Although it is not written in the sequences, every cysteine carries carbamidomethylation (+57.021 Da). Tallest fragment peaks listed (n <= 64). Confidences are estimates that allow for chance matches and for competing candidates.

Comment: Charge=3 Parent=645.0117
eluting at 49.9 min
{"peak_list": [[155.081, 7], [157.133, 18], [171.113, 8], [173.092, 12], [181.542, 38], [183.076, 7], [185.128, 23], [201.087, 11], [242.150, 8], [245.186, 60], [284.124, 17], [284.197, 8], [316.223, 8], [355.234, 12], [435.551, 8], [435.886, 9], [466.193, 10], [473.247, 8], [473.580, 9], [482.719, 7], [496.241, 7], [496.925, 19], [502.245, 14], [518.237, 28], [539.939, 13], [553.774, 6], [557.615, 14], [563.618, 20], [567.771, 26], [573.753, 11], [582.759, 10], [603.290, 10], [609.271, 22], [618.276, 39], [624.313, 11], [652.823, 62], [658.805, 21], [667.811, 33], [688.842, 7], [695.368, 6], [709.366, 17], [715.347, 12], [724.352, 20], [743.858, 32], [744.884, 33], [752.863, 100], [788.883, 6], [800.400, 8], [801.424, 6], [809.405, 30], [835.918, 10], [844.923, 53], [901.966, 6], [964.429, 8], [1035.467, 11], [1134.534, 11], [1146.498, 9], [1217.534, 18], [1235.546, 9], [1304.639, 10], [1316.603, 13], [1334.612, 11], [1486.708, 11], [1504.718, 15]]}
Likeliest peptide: EAPADMGAHQGVAVLGIALI
ID confidence: strong, 90%
Mods: none | Chemical formula: C85H141N23O26S | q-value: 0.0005 | Source protein: 26S proteasome non-ATPase regulatory subunit 2 (PSMD2, Q13200) | Protein positions: 641-660 | Cleavage: one end was not made by the enzyme
Annotated peaks:
- int(IA-CO), 157.133
- int(VA), 171.113
- a2+, 173.092
- b2-H2O+, 183.076
- int(IA), 185.128
- b2+, 201.087
- int(GIA), 242.150
- y2+, 245.186
- int(PAD), 284.124
- int(AVL), 284.197
- y3+, 316.223
- int(LGIA), 355.234
- b5-H2O+, 466.193
- b12-H2O++, 573.753
- b12++, 582.759
- b13-H2O++, 609.271
- b13++, 618.276
- b14-H2O++, 658.805
- b14++, 667.811
- b15-H2O++, 715.347
- b15++, 724.352
- b16-H2O++, 743.858
- b16++, 752.863
- b17-H2O++, 800.400
- b17++, 809.405
- b18-H2O++, 835.918
- b18++, 844.923
- b12-H2O+, 1146.498
- b13-H2O+, 1217.534
- b13+, 1235.546
- b14-H2O+, 1316.603
- b14+, 1334.612
- b16-H2O+, 1486.708
- b16+, 1504.718

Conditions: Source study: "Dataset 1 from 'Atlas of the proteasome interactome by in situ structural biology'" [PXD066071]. The origin of the sample is Homo sapiens. Enzymatic digestion was performed using trypsin. Data were collected on Orbitrap Eclipse.